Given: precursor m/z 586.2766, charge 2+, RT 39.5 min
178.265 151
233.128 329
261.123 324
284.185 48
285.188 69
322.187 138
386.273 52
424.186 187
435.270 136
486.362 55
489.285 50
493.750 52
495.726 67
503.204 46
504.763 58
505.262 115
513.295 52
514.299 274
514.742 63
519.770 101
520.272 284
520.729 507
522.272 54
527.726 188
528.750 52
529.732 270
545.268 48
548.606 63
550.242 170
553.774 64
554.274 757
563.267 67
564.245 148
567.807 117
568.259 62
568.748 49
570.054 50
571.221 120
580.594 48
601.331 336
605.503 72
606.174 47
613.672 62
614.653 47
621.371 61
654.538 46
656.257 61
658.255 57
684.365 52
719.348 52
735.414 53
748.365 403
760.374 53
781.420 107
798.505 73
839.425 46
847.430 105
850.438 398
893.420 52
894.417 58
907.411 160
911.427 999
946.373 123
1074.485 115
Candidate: PYYM(+15.99)SPERI
Confidence: 0.99
Formula: C53H78N12O16S
Intensity explained: 52%
Bond coverage: 6 of 8
Measured neutral mass: 1170.539 Da
Order not shown by the fragments: P6-R8
Assigned peaks: 233.128 -> a2 | 261.123 -> b2 | 424.186 -> b3 | 514.299 -> y4 | 520.729 -> b8^2 | 528.750 -> y8-H2O^2 | 554.274 -> parent-CH4SO^2 | 571.221 -> b4 | 601.331 -> y5 | 658.255 -> b5 | 684.365 -> y6-CH4SO | 748.365 -> y6 | 847.430 -> y7-CH4SO | 893.420 -> y7-H2O | 894.417 -> y7-H2O isotope | 911.427 -> y7 | 1074.485 -> y8

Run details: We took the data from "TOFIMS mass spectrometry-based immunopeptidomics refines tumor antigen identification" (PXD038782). In terms of species, the sample is from Homo sapiens. Recorded for this sample: extract: HLA ligand immunoaffinity purification; method: Orbitrap Fusion Lumos DDA. Protease treatment was omitted before the peptides were measured. The method of fragmentation was CID.